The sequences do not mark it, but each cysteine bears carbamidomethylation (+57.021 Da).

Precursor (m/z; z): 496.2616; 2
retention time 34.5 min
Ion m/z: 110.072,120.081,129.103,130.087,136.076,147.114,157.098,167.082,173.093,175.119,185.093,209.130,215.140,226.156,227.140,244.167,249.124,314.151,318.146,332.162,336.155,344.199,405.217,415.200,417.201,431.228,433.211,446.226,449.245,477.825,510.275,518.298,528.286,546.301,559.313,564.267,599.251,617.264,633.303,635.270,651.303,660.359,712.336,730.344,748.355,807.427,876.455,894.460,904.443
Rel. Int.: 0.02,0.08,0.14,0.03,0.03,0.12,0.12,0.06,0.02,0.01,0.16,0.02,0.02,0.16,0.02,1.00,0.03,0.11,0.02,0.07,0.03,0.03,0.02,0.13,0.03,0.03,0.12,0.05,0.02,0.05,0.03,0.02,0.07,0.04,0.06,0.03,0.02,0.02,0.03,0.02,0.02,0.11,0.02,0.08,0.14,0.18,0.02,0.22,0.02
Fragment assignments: 147.114 y1, 244.167 y2, 446.226 y4, 559.313 y5, 660.359 y6, 807.427 y7, 894.460 y8, 185.093 b2, 332.162 b3, 433.211 b4, 748.355 b7, 129.103 y1-H2O, 130.087 y1-NH3, 226.156 y2-H2O, 227.140 y2-NH3, 876.455 y8-H2O, 167.082 b2-H2O, 314.151 b3-H2O, 415.200 b4-H2O, 528.286 b5-H2O, 730.344 b7-H2O, 157.098 a2, 405.217 a4, 215.140 internal-TI, 249.124 internal-FT, 318.146 internal-SFT-H2O, 336.155 internal-SFT, 417.201 internal-TISD, 120.081 immonium F
Best candidate: PSFTISDPK (0.99)
Chemical formula: C45H70N10O15
Calculated monoisotopic mass: 990.5022 Da
Precursor error: +6.5 ppm
Intensity explained: 87%
Source protein: tRNA-splicing endonuclease subunit Sen2 (TSEN2, Q8NCE0)
Order not fixed by the main ion series: S6-D7

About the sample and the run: The sample analysed here came from Homo sapiens. Protein digestion was performed with trypsin. The technique used to fragment the peptides was HCD.